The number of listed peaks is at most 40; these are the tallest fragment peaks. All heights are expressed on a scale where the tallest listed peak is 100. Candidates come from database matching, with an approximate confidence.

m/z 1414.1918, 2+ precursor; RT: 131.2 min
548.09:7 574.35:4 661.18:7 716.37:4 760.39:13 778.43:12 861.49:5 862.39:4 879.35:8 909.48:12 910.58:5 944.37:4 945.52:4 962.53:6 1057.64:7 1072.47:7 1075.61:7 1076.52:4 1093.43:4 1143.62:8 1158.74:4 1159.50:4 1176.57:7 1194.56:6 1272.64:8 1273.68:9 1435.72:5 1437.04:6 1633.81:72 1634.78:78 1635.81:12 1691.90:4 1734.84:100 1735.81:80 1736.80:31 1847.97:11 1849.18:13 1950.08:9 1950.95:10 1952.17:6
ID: EGYTDLVTTITPTYEAYSFTGTLQR
Estimated probability: 90%
Lower-ranked matches: none in contention
Molecular formula: C127H191N29O44; Error: +3.2 ppm; Intensity explained: 79%; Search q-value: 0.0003; Organism: Bdellovibrio bacteriovorus; Observed mass: 2826.369 Da
Peak assignments:
574.35	y5
909.48	y8
1072.47	y9
1143.62	y10
1272.64	y11
1435.72	y12
1633.81	y14
1734.84	y15
1847.97	y16
778.43	b7
879.35	b8
1093.43	b10
1194.56	b11
548.09	b5-H2O
661.18	b6-H2O
760.39	b7-H2O
861.49	b8-H2O
962.53	b9-H2O
1075.61	b10-H2O
1176.57	b11-H2O
1273.68	b12-H2O
910.58	y8 M+1
1634.78	y14 M+1
1735.81	y15 M+1

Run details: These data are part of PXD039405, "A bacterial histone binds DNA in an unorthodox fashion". Recorded for this sample: organism: Bdellovibrio bacteriovorus; material: cells; extract: sucrose gradient top fraction (soluble cytosolic proteins); method: LTQ Orbitrap Velos, CID, 120 min stepped gradient. The digest was prepared with trypsin. The fragmentation method was CID. Fragment masses are of low resolution, good to about 0.5 m/z.